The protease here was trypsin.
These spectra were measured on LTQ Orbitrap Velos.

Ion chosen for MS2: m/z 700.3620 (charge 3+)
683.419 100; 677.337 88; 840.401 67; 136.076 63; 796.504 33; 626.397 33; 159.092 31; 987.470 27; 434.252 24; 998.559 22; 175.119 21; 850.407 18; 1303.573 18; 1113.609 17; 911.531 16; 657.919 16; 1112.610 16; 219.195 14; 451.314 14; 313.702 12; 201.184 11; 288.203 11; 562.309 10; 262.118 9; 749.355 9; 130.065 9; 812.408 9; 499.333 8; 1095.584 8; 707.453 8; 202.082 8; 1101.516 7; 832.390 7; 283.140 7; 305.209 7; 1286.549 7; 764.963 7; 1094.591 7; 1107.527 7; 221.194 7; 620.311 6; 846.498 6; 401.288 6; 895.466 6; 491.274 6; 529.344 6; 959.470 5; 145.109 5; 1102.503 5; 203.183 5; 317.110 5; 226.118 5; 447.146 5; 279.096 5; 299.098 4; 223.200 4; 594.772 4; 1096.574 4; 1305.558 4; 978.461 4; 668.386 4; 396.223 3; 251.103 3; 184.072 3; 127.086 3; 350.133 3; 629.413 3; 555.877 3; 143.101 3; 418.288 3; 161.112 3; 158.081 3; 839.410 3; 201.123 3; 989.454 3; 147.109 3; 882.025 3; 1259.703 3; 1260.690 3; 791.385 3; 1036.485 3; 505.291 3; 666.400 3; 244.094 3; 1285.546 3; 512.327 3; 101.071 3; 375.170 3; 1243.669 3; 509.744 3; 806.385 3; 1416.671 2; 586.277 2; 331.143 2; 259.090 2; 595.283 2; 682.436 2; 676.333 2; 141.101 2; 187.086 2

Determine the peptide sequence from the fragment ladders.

The neutral mass calculated from the precursor m/z 700.3620 and charge 3+ is 2098.064 Da.

y ladder from the C-terminus, baseline water + proton = 19.018:
y1 175.119: +156.101 = R
y2 288.203: +113.084 = L/I
y3 401.288: +113.085 = L/I
y4 529.344: +128.056 = Q
y5 626.397: +97.053 = P
y6 683.419: +57.022 = G
y7 796.504: +113.085 = L/I
y8 911.531: +115.027 = D
y9 998.559: +87.028 = S
y10 1112.610: +114.051 = N
What remains between the final y ion and the whole peptide (MH+)? 986.46 = a stretch of undetermined residues

Reading the b ions from the N-terminus, with a proton (1.007) as the start:
b1 434.252: +433.245 = E with the terminal +304.21
b2 491.274: +57.022 = G
b3 562.309: +71.035 = A
b4 677.337: +115.028 = D
b5 840.401: +163.064 = Y
b6 987.470: +147.069 = F
b7 1101.516: +114.046 = N
b9 1303.573: +202.057 = possibly D + S (order not shown)
b10 1416.671: +113.098 = L/I

The peptide matched here is [+304.2054]-EGADYFNSDIGPQILR; its mass is calculated as 2098.064 Da. The masses do not tell L from I, so that choice is not read from the ladders.

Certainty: 99%
Peak annotations:
imm(Q)	101.071
imm(Y)	136.076
y1	175.119
int NS-H2O	184.072
int NS	202.082
int PQ	226.118
int GAD	244.094
int DY-CO	251.103
int FN	262.118
int DY	279.096
int GPQ	283.140
y2	288.203
int NSD-H2O	299.098
y5++	313.702
int NSD	317.110
int ADY	350.133
int IGPQ	396.223
y3	401.288
b1	434.252
b2	491.274
y4	529.344
b3	562.309
y5	626.397
y6-NH3	666.400
b4	677.337
y6	683.419
y7	796.504
a5	812.408
b5	840.401
y8	911.531
a6	959.470
b6	987.470
y9	998.559
y10-H2O	1094.591
y10-NH3	1095.584
b7	1101.516
y10	1112.610
y10 iso1	1113.609
b9-H2O	1285.546
b9-NH3	1286.549
b9	1303.573
b10	1416.671